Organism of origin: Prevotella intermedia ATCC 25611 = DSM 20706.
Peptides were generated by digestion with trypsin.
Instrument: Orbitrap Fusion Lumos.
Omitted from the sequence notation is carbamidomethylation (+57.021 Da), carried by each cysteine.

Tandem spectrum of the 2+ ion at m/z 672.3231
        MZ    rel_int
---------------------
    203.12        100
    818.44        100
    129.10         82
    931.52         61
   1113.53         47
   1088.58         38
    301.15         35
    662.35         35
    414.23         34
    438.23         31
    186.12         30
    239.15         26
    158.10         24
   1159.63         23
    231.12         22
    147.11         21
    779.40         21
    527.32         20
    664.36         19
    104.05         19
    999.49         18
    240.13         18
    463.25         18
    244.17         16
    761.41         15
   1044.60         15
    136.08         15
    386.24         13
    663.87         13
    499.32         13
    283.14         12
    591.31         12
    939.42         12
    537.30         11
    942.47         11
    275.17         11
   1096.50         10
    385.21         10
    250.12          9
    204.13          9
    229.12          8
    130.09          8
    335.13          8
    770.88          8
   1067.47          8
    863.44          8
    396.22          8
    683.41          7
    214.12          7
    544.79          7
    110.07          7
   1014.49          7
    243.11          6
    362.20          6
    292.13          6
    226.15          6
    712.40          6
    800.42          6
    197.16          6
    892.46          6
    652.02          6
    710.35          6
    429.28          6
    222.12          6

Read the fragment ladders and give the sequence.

The precursor appears at m/z 672.3231 with charge 2+; its neutral mass is 1342.632 Da.

The y ions, taken from the C-terminus, build up from water plus a proton (19.018):
y1 147.11: +128.09 = K
y2 275.17: +128.06 = Q
y3 438.23: +163.06 = Y
y4 537.30: +99.07 = V
y6 779.40: +242.10 = a gap consistent with N + Q
y7 942.47: +163.07 = Y
y8 999.49: +57.02 = G
y9 1113.53: +114.04 = N
Remaining mass between the last y ion and MH+: 230.11 = a gap consistent with E + T, or M + V

From these steps alone: [230.11 Da]NGY[242.10 Da]VYQK.

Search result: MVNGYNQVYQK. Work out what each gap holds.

230.11 Da is MV, whose residues add up to 230.109.
242.10 Da is NQ, whose residues add up to 242.102.
The whole peptide comes to 1342.634 Da, against 1342.632 measured.

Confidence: 0.99
Matched peaks:
147.11,y1
275.17,y2
438.23,y3
537.30,y4
779.40,y6
942.47,y7
999.49,y8
1113.53,y9
231.12,b2
129.10,y1-18
130.09,y1-17
1096.50,y9-17
203.12,a2
335.13,internal-NGY
104.05,Imm-M
136.08,Imm-Y
Probably co-isolated: GKDILGVAQTGTGK [z=2] - b2 186.12, y2 204.13, b3 301.15, y4 362.20, b4 414.23, y5 463.25, b5 527.32, y6 591.31, y7 662.35, b7 683.41, y8 761.41, y9 818.44, y10 931.52, y11 1044.60, y12 1159.63